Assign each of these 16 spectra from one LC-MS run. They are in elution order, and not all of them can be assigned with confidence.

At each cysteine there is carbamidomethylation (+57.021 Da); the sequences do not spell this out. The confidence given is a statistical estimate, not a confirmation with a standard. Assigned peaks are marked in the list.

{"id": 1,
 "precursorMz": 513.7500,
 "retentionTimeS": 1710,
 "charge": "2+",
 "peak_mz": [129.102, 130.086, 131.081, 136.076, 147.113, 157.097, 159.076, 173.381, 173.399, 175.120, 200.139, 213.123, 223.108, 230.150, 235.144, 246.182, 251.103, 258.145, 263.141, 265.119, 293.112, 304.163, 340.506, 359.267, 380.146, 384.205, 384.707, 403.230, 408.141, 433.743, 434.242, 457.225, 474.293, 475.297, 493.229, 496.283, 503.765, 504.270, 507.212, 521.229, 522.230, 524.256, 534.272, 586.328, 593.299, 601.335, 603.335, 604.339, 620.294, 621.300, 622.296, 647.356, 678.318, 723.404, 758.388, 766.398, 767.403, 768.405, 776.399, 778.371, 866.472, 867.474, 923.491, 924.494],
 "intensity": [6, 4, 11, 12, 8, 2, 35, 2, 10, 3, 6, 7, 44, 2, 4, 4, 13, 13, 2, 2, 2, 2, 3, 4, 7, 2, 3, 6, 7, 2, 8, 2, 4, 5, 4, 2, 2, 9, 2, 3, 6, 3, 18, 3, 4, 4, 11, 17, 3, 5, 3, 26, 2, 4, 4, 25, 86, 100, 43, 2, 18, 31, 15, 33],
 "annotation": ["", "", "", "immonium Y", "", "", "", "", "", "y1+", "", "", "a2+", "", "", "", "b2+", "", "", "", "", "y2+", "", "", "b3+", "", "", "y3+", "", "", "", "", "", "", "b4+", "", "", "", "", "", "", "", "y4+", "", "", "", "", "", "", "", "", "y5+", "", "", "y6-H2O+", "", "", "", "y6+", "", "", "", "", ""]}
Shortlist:
#1 SYELMVER (0.99)
Apparently also in the isolation window: TGVYEDLVK, charge 2, m/z 512.27; its peaks: y1+ 147.113, b2+ 159.076, y2+ 246.182, b3+ 258.145, y3+ 359.267, y4+ 474.293, y5+ 603.335, y6+ 766.398

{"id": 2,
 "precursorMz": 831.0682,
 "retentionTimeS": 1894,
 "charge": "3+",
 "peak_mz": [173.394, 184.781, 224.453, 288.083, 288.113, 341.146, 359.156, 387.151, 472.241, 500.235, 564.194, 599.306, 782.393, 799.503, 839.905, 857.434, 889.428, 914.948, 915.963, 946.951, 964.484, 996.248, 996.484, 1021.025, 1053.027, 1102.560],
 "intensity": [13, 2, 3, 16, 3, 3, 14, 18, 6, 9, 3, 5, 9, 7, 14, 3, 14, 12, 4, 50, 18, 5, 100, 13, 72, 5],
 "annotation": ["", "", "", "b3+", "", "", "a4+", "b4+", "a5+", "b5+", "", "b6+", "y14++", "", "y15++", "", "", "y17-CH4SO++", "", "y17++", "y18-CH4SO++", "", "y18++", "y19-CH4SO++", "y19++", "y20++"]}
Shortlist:
#1 GDDVIVDVDEGVRPETTM[+15.9949]ESLAK (0.90)

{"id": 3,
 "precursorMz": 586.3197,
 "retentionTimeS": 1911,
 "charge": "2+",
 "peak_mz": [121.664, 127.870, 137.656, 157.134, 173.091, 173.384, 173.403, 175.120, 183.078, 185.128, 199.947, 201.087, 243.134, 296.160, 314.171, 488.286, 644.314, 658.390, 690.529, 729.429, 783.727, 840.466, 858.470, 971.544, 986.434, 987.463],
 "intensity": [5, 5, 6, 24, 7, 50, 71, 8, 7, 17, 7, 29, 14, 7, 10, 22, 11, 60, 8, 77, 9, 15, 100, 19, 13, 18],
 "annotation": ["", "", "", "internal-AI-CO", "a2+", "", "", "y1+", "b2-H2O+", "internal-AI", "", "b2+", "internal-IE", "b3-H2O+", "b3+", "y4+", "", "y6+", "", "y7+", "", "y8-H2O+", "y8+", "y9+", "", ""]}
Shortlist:
#1 EAIEAAVELAR (0.99)

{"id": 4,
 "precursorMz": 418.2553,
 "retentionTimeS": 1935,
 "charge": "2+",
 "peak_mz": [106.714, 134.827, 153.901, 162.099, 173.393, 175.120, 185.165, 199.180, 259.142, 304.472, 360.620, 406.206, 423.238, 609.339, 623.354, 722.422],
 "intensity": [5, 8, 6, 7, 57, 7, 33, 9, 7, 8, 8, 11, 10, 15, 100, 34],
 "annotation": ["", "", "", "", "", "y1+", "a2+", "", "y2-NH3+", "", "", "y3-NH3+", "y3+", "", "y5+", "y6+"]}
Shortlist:
#1 IVSLFTR (0.98)

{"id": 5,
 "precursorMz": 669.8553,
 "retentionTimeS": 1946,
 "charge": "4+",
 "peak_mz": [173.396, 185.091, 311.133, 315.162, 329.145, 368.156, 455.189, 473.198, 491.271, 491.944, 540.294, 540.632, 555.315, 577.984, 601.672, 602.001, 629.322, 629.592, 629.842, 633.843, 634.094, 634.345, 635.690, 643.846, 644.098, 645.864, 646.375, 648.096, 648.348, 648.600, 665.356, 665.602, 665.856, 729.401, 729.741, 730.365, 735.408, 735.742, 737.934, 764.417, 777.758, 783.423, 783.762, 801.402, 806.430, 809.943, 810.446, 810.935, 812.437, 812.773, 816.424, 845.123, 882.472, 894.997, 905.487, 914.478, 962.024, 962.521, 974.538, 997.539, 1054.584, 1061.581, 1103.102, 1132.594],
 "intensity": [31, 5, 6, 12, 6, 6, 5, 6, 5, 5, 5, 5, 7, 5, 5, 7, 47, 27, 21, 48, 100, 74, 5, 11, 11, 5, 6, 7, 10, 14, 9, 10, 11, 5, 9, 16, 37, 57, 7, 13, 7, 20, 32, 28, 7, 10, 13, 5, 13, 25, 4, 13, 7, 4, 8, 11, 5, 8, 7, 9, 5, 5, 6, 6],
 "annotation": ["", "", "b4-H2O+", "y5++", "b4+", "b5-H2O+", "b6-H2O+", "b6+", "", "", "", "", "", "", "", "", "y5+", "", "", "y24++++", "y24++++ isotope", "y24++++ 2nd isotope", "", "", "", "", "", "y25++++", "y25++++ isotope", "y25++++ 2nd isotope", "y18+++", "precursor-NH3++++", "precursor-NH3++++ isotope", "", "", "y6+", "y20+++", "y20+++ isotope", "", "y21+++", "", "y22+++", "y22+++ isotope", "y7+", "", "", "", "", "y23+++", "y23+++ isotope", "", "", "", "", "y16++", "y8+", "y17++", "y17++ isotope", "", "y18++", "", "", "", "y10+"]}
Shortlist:
#1 SGPSGSPLALSRPHSLAFLATPHGYR (0.90)

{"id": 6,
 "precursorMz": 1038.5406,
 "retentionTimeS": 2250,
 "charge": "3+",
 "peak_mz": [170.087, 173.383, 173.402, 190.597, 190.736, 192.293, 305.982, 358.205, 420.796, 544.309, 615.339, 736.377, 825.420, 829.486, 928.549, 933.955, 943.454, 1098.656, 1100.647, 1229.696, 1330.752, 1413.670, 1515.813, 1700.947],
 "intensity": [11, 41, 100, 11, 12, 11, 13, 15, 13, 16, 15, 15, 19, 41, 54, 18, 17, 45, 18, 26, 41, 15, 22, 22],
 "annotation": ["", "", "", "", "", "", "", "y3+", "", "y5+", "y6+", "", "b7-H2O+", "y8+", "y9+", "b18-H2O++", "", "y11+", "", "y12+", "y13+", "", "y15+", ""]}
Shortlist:
#1 QYHLTTVLNAGSQGQGQTMGIVTLASVNPK (0.90)

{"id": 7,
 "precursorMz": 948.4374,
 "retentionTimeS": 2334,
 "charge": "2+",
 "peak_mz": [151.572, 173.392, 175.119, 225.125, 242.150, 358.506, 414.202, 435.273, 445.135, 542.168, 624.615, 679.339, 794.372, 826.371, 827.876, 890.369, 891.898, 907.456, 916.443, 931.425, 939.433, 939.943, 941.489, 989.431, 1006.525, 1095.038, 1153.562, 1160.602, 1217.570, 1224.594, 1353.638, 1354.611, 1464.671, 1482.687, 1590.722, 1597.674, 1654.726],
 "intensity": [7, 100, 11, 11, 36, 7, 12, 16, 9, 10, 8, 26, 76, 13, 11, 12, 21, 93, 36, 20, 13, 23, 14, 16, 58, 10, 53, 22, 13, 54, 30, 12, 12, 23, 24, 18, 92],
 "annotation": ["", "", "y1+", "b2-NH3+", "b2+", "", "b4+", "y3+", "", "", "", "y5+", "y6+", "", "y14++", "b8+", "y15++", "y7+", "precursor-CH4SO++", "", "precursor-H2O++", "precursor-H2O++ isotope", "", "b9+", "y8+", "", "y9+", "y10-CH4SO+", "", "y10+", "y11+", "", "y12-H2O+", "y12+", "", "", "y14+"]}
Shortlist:
#1 LQGDEEAM[+15.9949]VLDEDFLR (0.99)

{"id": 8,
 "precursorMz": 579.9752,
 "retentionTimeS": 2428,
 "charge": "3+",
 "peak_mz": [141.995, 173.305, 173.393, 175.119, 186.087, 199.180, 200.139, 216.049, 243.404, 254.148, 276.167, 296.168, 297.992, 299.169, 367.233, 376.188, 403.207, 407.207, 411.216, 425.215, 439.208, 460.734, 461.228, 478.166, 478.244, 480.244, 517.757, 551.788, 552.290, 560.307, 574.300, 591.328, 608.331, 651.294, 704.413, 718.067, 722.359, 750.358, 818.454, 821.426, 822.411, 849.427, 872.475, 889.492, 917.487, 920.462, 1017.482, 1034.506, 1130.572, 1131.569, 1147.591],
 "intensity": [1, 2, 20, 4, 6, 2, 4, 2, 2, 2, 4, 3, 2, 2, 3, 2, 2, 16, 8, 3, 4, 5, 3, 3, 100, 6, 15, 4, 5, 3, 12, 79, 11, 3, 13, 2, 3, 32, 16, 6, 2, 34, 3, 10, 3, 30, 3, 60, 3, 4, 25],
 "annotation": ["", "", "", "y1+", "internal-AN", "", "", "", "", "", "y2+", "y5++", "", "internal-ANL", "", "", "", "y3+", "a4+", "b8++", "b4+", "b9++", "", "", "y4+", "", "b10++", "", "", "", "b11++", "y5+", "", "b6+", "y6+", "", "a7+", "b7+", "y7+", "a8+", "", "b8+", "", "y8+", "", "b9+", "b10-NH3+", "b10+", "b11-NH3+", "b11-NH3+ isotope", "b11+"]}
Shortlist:
#1 FGPHPDVVANLIAMTR (0.99)

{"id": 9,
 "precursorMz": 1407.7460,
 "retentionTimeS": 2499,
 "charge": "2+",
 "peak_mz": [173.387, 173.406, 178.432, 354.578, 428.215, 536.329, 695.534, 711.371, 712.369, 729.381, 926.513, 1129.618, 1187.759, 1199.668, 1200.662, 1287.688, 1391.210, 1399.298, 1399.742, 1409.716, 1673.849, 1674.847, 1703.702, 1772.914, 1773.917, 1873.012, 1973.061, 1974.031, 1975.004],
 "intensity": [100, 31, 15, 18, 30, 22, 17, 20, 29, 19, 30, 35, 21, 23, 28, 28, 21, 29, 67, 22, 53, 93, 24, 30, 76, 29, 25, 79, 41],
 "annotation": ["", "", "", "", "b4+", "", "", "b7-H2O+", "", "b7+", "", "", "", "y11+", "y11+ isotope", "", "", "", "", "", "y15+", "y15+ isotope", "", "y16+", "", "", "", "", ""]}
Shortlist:
#1 IQADLTSITVVSCNLAHTQQVFGIAK (0.60)
#2 other (0.40)

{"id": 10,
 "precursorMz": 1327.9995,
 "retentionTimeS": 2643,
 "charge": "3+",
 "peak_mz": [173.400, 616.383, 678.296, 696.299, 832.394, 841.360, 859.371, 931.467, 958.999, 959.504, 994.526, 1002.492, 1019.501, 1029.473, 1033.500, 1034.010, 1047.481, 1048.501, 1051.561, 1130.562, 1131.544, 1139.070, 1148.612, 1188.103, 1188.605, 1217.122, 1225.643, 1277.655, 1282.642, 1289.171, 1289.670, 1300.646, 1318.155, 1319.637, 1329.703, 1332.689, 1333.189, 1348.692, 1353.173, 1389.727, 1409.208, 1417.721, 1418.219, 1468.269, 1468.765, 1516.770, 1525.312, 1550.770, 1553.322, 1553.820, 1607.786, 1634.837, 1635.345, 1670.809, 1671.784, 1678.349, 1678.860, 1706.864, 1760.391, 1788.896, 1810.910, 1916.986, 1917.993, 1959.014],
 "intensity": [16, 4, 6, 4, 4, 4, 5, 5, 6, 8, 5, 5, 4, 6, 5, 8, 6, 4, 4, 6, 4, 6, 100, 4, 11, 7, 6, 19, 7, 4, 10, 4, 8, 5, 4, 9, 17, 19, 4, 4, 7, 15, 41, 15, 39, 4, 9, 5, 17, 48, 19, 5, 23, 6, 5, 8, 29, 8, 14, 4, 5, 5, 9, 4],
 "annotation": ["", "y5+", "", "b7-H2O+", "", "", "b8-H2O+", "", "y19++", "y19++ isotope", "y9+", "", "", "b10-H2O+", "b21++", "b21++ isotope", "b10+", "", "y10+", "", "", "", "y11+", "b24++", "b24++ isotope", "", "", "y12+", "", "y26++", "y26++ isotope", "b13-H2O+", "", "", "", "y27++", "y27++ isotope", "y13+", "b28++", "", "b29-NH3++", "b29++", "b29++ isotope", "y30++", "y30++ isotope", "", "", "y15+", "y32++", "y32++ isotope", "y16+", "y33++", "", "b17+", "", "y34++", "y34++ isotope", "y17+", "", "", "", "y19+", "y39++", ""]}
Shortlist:
#1 FAGSTYSYGITGLSGAHPLNAPIVGMAAEPGGTGYWLVAK (0.90)

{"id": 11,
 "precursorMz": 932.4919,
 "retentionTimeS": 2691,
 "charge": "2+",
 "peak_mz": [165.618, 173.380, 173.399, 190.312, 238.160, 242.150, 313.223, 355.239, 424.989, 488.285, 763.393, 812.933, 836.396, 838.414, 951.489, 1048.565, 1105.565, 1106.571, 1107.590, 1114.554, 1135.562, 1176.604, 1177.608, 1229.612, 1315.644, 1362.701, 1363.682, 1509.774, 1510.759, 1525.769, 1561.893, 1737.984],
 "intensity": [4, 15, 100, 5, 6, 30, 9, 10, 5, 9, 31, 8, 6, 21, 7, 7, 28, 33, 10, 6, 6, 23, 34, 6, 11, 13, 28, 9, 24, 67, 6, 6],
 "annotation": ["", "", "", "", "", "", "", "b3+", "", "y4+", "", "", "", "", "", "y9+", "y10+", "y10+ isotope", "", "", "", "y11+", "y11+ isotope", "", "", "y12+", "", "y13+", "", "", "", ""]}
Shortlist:
#1 ILQFWAGDQFAVAEIR (0.90)

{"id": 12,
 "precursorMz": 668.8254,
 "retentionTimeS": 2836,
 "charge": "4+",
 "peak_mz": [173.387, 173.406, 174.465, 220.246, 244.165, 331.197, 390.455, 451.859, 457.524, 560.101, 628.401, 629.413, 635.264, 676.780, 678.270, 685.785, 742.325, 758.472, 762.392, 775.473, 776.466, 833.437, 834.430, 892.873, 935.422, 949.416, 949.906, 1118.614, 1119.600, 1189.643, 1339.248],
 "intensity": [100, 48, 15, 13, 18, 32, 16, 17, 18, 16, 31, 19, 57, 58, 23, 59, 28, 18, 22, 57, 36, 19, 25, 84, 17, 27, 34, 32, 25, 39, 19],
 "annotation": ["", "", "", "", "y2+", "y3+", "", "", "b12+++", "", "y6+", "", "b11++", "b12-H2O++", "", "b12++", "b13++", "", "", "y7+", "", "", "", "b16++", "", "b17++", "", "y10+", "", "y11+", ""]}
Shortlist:
#1 NHGSFHESCVNTIADDLFALLSPK (0.90)

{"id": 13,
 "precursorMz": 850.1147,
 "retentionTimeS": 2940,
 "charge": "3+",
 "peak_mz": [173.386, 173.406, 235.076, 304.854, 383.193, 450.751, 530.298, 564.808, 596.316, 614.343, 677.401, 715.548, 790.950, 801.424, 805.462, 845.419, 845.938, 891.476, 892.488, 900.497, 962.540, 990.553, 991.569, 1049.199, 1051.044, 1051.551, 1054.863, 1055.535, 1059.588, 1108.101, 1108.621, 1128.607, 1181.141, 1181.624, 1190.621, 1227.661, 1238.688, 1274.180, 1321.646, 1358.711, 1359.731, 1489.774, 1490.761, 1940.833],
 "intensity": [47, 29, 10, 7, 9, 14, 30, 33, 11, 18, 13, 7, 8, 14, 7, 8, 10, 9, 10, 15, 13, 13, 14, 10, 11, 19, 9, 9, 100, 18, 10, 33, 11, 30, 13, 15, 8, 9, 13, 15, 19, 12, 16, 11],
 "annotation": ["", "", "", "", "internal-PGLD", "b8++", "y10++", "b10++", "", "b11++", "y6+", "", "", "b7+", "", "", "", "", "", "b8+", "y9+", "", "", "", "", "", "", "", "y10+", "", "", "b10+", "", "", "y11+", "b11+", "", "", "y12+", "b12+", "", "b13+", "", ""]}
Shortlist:
#1 TFRPDAIVLDVMMPGLDGFQVVK (0.90)

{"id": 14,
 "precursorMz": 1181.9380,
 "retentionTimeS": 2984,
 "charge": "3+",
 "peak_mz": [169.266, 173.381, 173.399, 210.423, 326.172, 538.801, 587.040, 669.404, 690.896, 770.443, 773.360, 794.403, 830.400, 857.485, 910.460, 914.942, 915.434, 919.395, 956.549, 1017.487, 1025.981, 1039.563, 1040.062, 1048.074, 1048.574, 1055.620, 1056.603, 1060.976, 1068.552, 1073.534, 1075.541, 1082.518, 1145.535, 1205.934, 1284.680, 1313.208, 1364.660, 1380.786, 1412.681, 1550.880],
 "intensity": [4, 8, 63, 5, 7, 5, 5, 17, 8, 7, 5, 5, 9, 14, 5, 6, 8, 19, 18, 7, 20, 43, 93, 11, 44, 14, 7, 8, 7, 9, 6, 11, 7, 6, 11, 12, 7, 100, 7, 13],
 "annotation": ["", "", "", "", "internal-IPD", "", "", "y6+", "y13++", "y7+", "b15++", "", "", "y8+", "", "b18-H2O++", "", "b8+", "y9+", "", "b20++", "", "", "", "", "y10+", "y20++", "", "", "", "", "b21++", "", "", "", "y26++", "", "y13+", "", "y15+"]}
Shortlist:
#1 SFHFDVADPGASSNLLSTFGIPDIVVSTPAINVR (0.90)

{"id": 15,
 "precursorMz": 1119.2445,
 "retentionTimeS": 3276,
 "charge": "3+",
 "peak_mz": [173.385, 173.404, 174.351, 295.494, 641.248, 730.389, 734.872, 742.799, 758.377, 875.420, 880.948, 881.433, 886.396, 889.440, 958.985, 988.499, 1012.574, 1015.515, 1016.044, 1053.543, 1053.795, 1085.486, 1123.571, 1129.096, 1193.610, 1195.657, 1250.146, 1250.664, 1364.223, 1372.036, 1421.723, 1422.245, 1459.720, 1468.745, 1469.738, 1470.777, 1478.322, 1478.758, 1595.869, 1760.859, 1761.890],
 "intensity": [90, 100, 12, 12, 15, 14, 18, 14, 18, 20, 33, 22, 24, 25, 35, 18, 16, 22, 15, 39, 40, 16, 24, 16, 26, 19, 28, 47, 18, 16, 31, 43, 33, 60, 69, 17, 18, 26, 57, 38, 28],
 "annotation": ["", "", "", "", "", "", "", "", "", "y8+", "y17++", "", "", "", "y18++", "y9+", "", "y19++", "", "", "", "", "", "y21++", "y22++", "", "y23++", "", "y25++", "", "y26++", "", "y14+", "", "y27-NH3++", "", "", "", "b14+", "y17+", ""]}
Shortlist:
#1 ASIELDEVIENILRPGFPAMTALGLEQSADR (0.90)

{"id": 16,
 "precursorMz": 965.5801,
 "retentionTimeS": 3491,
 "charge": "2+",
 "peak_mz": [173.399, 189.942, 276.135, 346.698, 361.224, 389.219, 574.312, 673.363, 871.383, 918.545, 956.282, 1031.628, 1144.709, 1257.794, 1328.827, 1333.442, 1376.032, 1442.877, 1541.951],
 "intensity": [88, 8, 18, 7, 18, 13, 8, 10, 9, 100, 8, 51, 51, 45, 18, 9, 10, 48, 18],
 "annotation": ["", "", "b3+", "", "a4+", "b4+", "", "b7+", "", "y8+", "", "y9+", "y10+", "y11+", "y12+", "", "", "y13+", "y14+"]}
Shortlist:
#1 AGFIVNALLIPYLLSAVR (0.90)

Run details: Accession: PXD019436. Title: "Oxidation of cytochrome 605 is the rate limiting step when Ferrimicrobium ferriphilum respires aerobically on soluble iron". The sample originates from Ferrimicrobium acidiphilum DSM 19497. The sample: run type: fraction series; strain: DSM 19497; material: cells; fraction: basic reverse phase fraction 05. For digestion, trypsin was used. Fragment spectra were generated by HCD and measured on Orbitrap Fusion.